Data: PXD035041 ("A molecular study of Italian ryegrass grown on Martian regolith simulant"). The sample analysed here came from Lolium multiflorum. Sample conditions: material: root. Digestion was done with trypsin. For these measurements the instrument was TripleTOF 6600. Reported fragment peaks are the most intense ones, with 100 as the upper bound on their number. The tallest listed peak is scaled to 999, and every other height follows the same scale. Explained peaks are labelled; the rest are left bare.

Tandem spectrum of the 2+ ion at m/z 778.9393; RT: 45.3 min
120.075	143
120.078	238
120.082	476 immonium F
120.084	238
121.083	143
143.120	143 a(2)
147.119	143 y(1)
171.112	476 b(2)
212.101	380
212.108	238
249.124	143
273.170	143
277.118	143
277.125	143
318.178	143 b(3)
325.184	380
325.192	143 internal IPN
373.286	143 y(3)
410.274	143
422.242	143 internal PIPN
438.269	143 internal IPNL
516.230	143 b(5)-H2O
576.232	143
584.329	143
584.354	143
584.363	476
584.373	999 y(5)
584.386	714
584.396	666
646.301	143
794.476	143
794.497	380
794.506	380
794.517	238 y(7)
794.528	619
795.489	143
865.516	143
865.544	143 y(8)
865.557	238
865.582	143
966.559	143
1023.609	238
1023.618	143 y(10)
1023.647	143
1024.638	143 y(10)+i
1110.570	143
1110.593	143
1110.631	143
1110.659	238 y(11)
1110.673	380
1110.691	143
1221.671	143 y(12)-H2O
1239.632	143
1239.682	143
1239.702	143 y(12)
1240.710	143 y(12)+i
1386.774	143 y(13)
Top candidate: VAFESGTAPIPNLIK
Confidence: confident
Close rivals: none close
Calculated monoisotopic mass: 1555.8610 Da
Matched intensity: 34%
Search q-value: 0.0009
Measured neutral mass: 1555.864 Da